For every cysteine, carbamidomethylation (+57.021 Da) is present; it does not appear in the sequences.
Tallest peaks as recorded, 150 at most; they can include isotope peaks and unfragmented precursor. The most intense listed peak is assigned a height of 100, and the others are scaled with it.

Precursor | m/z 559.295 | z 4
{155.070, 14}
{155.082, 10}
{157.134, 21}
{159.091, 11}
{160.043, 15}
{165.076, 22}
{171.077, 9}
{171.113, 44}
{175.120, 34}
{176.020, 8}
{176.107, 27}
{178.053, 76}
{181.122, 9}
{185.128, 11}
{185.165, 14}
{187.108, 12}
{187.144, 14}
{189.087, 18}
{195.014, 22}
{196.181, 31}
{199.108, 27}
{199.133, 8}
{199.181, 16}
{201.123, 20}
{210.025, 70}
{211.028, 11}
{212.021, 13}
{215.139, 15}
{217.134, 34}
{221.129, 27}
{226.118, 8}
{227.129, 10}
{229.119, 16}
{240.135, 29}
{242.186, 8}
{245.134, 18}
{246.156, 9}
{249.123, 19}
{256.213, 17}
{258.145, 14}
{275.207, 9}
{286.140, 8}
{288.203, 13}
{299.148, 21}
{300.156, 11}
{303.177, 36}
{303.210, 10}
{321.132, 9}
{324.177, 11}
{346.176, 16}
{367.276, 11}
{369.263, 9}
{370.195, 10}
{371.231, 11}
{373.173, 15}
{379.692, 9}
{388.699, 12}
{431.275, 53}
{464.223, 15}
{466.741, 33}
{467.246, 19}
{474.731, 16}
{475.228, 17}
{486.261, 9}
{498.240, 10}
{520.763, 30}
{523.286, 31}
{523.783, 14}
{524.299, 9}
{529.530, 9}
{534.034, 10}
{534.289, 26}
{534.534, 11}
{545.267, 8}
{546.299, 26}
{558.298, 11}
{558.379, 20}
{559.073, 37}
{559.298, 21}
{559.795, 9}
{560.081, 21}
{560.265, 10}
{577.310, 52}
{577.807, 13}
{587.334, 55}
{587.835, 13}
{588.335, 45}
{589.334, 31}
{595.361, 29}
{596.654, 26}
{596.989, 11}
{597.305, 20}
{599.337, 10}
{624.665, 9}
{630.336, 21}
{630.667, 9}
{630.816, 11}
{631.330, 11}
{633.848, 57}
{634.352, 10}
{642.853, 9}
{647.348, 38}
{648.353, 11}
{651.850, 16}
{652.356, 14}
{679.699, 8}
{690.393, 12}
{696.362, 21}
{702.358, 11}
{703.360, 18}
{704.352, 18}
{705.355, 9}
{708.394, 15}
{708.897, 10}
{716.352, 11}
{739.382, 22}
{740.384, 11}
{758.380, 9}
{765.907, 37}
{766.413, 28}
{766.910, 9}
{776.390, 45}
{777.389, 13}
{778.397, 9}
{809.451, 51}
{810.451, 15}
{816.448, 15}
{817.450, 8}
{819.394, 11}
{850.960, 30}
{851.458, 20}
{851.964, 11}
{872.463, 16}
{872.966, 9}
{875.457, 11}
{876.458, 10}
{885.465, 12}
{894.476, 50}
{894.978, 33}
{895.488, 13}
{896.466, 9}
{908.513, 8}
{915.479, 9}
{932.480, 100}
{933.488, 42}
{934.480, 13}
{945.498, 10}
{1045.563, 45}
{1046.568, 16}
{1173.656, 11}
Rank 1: TPFTSGLDLEKIGVETDKAGR (99%)
PTMs: none
Calculated monoisotopic mass: 2233.1590 Da
Explained intensity: 45%
Backbone bonds with an ion: 18 of 20
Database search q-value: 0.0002
Stretches of unproven order: G6-L7, A19-G20
Fragment matches: {"932.480": "b9", "587.334": "y11^2", "431.275": "y4", "894.476": "y17^2", "1045.563": "y10", "776.390": "y7", "171.113": "a2", "933.488": "b9 iso1", "647.348": "y6", "765.907": "y14^2", "303.177": "y3", "175.120": "y1", "894.978": "y17^2 iso1", "466.741": "y9^2", "523.286": "y10^2", "850.960": "y16^2", "240.135": "internal SGL-H2O", "766.413": "y14^2 iso1", "199.108": "b2", "534.289": "y20^4 iso1", "546.299": "y5", "596.654": "y17^3", "559.298": "precursor^4", "630.336": "y18^3", "851.458": "y16^2 iso1", "467.246": "y9^2 iso1", "704.352": "b7", "346.176": "b3", "651.850": "b12^2", "1046.568": "y10 iso1", "373.173": "internal SGLD", "708.394": "y13^2", "258.145": "internal SGL", "523.783": "y10^2 iso1", "652.356": "b12^2 iso1", "777.389": "y7 iso1", "587.835": "y11^2 iso1", "885.465": "y17-H2O^2", "388.699": "y7^2", "596.989": "y17^3 iso1", "324.177": "y6^2", "1173.656": "y11", "875.457": "y8", "371.231": "internal LEK", "648.353": "y6 iso1", "819.394": "b8", "851.964": "y16^2 iso2", "534.034": "y20^4", "876.458": "y8 iso1", "708.897": "y13^2 iso1", "778.397": "y7 iso2", "766.910": "y14^2 iso2", "630.667": "y18^3 iso1", "758.380": "y7-H2O", "379.692": "y7-H2O^2", "705.355": "b7 iso1", "642.853": "b12-H2O^2", "286.140": "internal GLD"}

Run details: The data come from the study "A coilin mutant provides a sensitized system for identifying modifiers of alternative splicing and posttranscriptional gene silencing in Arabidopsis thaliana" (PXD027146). Origin (species): Arabidopsis thaliana. Conditions of this sample: strain: Col-0; material: seedlings; time: 2 weeks old. The proteins were cleaved with trypsin. Spectra were acquired by HCD fragmentation; the instrument was Q Exactive.